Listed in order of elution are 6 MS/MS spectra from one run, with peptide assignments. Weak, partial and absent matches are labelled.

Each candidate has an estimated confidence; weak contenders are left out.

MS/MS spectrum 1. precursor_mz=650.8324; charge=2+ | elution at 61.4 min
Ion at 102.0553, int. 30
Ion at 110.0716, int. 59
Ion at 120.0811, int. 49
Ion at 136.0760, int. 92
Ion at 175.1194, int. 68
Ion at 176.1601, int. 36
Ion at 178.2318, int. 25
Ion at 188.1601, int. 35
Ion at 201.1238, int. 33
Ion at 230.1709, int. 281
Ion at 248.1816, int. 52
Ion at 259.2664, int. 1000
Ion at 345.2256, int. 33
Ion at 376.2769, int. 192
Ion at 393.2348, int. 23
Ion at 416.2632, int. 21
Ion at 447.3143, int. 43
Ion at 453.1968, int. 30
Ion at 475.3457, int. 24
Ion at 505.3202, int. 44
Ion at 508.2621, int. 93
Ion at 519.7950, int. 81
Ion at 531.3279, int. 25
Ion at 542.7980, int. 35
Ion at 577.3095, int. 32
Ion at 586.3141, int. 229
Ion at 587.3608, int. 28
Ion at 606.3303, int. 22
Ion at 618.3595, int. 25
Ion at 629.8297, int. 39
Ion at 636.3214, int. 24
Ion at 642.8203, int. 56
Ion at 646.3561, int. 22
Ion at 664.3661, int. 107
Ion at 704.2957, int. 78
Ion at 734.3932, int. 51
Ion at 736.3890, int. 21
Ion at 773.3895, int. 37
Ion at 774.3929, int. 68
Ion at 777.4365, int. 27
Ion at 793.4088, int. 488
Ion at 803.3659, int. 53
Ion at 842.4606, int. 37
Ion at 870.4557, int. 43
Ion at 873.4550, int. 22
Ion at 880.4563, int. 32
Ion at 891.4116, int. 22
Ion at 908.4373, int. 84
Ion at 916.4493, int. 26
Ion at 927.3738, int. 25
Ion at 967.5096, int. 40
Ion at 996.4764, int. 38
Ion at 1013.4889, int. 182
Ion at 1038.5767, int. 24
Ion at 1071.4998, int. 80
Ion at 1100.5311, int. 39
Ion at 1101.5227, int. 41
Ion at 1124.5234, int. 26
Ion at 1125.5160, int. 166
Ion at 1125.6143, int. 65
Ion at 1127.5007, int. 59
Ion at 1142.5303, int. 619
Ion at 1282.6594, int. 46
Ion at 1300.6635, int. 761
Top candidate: (+229.16)-YDGAVLPVSE and a sodium ion in place of a proton (+21.982 Da), position not fixed by the fragments (0.25); alternatively something unlisted (0.75)
Ion assignments: 136.0760 = imm Y; 230.1709 = tag ion; 393.2348 = b1; 453.1968 = y4; 508.2621 = b2; 636.3214 = b4; 736.3890 = y7; 793.4088 = y8; 908.4373 = y9; 1300.6635 = precursor

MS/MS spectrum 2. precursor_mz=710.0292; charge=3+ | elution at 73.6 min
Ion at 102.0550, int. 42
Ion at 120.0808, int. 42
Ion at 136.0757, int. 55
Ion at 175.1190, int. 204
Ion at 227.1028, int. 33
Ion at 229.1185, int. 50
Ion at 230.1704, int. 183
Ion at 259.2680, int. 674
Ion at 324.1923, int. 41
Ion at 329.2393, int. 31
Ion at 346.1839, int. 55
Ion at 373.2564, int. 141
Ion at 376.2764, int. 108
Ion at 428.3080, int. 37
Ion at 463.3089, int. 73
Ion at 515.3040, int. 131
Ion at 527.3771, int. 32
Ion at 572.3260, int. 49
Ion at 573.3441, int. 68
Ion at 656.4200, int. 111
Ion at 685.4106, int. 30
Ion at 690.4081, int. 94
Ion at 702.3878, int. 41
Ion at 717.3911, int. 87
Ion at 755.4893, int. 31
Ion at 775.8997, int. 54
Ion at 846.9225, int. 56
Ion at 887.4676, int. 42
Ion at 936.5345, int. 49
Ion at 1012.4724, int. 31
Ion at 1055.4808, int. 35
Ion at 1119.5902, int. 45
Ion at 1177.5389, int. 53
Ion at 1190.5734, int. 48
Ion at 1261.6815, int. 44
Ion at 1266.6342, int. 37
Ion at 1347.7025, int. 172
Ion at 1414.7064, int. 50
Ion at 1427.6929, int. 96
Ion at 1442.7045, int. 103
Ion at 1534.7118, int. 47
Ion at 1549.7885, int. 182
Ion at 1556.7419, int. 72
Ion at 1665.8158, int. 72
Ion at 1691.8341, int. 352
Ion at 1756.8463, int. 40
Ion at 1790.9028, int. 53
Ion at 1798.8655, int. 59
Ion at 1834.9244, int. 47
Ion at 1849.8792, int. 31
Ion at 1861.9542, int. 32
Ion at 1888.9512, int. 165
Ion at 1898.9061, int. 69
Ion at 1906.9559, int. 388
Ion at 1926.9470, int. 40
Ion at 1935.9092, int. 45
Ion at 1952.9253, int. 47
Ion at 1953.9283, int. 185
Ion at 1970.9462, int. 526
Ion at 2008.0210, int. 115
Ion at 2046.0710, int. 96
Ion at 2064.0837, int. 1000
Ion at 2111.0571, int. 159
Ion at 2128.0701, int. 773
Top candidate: (+229.16)-GIDGISM(+15.99)IELDQTDVVR with a sodium ion in place of a proton (+21.982 Da); the site is not settled (0.40); alternatively something unlisted (0.60)
Ion assignments: 102.0550 = imm E; 175.1190 = y1; 230.1704 = tag ion; 373.2564 = y3; 515.3040 = b3; 572.3260 = b4; 685.4106 = b5; 717.3911 = y6; 1347.7025 = b11-CH4SO; 1549.7885 = y14-CH4SO; 1691.8341 = b14-CH4SO; 1790.9028 = b15-CH4SO; 2128.0701 = precursor

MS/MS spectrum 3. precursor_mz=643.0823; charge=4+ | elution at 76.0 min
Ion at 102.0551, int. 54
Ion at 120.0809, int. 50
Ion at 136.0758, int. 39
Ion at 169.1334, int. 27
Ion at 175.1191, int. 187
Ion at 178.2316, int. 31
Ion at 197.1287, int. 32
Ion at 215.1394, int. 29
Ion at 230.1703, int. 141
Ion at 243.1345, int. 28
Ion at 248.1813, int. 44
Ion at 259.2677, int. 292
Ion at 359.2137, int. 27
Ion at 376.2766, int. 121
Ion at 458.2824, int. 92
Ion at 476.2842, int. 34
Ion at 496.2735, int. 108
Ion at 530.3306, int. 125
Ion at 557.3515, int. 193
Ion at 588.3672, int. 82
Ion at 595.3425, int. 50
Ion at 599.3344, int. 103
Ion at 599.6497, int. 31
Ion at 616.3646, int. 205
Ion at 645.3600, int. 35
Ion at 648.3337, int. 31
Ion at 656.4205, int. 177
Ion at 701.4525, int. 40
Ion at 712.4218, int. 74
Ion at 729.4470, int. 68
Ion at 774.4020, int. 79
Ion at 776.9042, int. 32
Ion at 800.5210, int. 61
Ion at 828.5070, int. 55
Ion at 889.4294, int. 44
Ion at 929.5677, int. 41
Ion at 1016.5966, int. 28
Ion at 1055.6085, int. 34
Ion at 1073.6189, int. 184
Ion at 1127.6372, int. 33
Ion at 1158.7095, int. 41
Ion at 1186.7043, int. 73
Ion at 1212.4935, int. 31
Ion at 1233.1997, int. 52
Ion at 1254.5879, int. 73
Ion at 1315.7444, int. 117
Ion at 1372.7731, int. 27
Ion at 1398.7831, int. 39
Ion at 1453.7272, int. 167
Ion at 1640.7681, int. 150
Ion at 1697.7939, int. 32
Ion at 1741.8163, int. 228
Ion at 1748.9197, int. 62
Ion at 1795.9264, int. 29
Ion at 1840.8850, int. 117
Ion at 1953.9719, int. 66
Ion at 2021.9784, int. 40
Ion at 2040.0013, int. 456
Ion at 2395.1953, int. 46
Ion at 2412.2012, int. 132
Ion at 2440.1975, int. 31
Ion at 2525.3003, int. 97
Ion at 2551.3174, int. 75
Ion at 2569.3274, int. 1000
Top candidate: (+229.16)-RTEIVTSGLETIEDEDLIER + a sodium ion in place of a proton (+21.982 Da) (site open) (0.90)
Ion assignments: 102.0551 = imm E; 175.1191 = y1; 197.1287 = internal-TI-H2O; 215.1394 = internal-TI; 230.1703 = tag ion; 243.1345 = internal-EI; 530.3306 = y4; 588.3672 = a3; 599.3344 = b3-NH3; 616.3646 = b3; 645.3600 = y5; 701.4525 = a4; 712.4218 = b4-NH3; 729.4470 = b4; 774.4020 = y6; 889.4294 = y7; 929.5677 = b6; 1016.5966 = b7; 1055.6085 = b8-H2O; 1073.6189 = b8; 1158.7095 = a9; 1186.7043 = b9; 1254.5879 = y10; 1315.7444 = b10; 1398.7831 = b11-H2O; 1640.7681 = y14; 1741.8163 = y15; 1795.9264 = b14; 1840.8850 = y16; 1953.9719 = y17; 2021.9784 = b16-H2O; 2040.0013 = b16; 2395.1953 = b19; 2569.3274 = precursor

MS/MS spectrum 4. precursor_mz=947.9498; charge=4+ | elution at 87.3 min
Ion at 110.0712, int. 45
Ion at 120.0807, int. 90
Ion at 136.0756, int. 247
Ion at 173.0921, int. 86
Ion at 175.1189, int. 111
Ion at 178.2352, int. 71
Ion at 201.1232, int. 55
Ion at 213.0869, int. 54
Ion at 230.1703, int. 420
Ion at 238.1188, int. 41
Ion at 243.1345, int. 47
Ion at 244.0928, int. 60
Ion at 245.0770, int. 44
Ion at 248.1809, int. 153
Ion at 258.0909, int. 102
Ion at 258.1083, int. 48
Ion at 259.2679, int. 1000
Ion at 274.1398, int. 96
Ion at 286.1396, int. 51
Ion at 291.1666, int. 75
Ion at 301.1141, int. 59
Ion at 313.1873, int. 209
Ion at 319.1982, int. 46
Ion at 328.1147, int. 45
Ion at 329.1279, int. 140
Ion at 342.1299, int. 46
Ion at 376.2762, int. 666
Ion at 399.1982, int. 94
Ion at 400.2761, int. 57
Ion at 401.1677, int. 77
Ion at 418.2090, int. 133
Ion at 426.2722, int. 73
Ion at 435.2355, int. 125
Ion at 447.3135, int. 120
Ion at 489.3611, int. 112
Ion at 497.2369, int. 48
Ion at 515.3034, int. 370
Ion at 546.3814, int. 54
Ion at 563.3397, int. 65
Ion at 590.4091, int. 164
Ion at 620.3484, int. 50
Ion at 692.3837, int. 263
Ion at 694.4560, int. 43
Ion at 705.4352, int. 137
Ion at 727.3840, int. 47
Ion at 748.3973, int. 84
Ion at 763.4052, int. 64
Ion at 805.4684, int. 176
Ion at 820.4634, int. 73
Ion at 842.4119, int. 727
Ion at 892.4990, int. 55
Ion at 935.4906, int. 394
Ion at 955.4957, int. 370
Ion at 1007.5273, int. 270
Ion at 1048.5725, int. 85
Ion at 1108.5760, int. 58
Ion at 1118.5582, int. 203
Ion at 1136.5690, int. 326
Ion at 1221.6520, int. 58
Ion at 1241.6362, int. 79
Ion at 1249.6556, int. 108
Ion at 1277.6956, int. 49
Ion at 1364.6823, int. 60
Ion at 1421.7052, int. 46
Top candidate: (+229.16)-AVDPDDIYSQDC(+57.02)DIYAPC(+57.02)ALGATIN(+0.98)DDTIK(+229.16) (0.90)
Mass error: -3.9 ppm
Ion assignments: 136.0756 = imm Y; 230.1703 = tag ion; 313.1873 = internal-ALGA; 328.1147 = internal-DPD; 329.1279 = internal-APC(+57.02); 376.2762 = y1; 400.2761 = b2; 489.3611 = y2; 515.3034 = b3; 590.4091 = y3; 705.4352 = y4; 727.3840 = b5; 820.4634 = y5; 842.4119 = b6; 935.4906 = y6; 955.4957 = b7; 1048.5725 = y7; 1118.5582 = b8

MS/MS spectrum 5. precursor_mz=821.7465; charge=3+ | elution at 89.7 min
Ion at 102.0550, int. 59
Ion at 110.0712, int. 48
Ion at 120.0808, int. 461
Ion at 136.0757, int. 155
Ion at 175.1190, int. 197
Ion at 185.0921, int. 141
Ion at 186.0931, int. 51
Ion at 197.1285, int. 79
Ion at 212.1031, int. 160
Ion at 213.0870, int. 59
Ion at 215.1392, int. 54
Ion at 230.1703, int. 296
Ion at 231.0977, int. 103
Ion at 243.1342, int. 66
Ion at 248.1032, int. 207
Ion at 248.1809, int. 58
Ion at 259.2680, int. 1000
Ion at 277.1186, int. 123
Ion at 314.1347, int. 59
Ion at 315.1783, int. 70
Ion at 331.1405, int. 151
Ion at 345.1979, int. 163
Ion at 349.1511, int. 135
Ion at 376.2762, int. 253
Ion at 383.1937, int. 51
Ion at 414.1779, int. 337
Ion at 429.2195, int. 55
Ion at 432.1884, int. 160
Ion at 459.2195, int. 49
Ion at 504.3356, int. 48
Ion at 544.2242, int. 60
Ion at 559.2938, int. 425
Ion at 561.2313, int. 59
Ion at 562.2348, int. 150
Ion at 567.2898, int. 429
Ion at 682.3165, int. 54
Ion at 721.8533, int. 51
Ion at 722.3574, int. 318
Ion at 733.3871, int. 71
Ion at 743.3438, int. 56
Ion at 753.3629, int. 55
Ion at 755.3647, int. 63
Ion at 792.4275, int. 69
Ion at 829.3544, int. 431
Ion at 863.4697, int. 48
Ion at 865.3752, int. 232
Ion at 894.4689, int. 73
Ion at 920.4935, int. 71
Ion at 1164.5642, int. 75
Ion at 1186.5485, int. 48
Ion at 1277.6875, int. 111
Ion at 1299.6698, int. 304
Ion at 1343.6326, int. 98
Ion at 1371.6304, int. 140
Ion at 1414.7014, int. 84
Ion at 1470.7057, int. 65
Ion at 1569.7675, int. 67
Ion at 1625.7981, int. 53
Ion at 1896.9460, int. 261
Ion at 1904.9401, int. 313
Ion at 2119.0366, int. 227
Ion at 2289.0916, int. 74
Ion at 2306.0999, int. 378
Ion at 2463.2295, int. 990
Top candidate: (+229.16)-DVDYVVEDGQVVIVDSFTGR with a sodium ion in place of a proton (+21.982 Da) (unlocalised) (0.90)
Ion assignments: 102.0550 = imm E; 120.0808 = imm F; 136.0757 = imm Y; 175.1190 = y1; 230.1703 = tag ion; 315.1783 = y3-H2O; 345.1979 = b1; 559.2938 = b3; 567.2898 = y5; 682.3165 = y6; 722.3574 = b4; 894.4689 = y8; 920.4935 = b6; 1186.5485 = b8; 1277.6875 = y12; 1343.6326 = a10; 1371.6304 = b10; 1414.7014 = y13; 1470.7057 = b11; 1569.7675 = b12; 1896.9460 = b15; 1904.9401 = y17; 2119.0366 = y19; 2463.2295 = precursor

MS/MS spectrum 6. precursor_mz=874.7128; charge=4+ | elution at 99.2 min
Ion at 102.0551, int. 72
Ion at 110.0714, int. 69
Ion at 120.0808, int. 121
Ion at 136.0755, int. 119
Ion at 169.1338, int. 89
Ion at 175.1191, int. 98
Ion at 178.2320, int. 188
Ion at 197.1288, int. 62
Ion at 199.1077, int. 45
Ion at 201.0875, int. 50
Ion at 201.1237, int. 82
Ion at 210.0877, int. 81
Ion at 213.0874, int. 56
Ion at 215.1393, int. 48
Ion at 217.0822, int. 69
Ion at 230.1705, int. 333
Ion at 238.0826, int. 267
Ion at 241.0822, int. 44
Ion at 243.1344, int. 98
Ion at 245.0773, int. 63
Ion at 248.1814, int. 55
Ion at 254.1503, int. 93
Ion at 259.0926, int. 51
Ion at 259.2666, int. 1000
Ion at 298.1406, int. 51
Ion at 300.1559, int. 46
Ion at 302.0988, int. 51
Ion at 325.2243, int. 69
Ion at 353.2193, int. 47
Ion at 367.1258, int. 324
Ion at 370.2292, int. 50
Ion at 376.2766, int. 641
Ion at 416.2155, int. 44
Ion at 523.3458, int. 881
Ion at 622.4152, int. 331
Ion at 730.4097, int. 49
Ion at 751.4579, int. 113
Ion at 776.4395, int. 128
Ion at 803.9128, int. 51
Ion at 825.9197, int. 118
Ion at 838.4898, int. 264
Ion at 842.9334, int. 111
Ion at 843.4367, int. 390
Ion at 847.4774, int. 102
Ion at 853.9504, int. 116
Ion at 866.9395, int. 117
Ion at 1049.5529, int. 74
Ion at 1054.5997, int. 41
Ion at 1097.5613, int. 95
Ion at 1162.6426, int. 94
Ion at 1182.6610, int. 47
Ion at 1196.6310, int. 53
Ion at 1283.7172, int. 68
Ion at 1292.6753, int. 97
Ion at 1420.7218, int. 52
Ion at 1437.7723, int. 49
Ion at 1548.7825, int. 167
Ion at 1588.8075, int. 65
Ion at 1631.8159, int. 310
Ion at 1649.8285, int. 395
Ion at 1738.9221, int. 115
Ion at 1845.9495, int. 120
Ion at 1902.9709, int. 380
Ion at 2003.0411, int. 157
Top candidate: (+229.16)-HEPDLK(+100.02)IEEQTPVGVLEADDLSEVFK(+229.16) (0.40); alternatively something unlisted (0.60)
Ion assignments: 102.0551 = imm E; 110.0714 = imm H; 120.0808 = imm F; 169.1338 = internal-PV-CO; 197.1288 = internal-PV; 199.1077 = internal-TP; 201.0875 = internal-EA; 201.1237 = internal-LS; 213.0874 = internal-PD; 215.1393 = internal-IE-CO; 217.0822 = internal-SE; 230.1705 = tag ion; 241.0822 = internal-EE-H2O; 243.1344 = internal-IE; 254.1503 = internal-PVG; 259.0926 = internal-EE; 302.0988 = internal-ADD; 353.2193 = internal-PVGV; 376.2766 = y1; 523.3458 = y2; 622.4152 = y3; 751.4579 = y4; 838.4898 = y5; 1049.5529 = b6; 1162.6426 = b7; 1420.7218 = b9; 1548.7825 = b10; 1631.8159 = b11-H2O; 1649.8285 = b11; 1845.9495 = b13; 1902.9709 = b14

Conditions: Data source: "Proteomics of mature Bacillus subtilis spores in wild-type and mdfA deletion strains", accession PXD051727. Sample origin: Bacillus subtilis PY79. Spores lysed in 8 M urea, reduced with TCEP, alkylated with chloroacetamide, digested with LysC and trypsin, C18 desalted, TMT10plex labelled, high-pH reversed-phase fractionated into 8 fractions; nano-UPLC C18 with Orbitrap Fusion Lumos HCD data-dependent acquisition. The peptides come from proteins digested with trypsin.